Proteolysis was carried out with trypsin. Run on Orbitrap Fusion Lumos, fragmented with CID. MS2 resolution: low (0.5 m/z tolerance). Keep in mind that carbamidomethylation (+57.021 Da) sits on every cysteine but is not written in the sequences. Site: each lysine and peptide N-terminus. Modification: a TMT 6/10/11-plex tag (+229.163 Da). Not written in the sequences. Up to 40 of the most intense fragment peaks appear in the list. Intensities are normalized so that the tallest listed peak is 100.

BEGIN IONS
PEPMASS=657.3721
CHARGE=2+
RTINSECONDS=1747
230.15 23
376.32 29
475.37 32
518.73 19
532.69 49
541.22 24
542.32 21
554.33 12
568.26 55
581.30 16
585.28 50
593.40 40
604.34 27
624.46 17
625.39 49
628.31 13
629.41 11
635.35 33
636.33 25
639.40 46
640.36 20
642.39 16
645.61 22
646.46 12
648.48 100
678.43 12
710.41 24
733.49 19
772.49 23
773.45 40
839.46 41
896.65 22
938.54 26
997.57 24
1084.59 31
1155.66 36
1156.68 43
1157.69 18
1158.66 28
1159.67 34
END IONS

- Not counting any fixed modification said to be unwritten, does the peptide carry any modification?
  No.

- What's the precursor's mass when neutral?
  Subtract 1.00728 from the m/z and multiply the result by 2: 1312.730 Da.

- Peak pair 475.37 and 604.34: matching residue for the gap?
  The separation is 128.97, consistent with glutamate (E) at residue mass 129.04.

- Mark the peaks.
  376.32 (y1); 475.37 (y2); 581.30 (b3); 604.34 (y3); 648.48 (precursor-H2O²⁺); 710.41 (b4); 733.49 (y4); 839.46 (b5); 896.65 (y5); 938.54 (b6); 997.57 (y6)

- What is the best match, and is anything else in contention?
  STYEEVK
Assignment confidence: 0.99

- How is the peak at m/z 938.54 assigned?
  m/z 938.54 is due to b6, that is, the first 6 residues (STYEEV), charge 1+.

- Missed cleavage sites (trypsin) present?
  Count: 0.

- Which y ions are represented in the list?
  y1, y2, y3, y4, y5 and y6.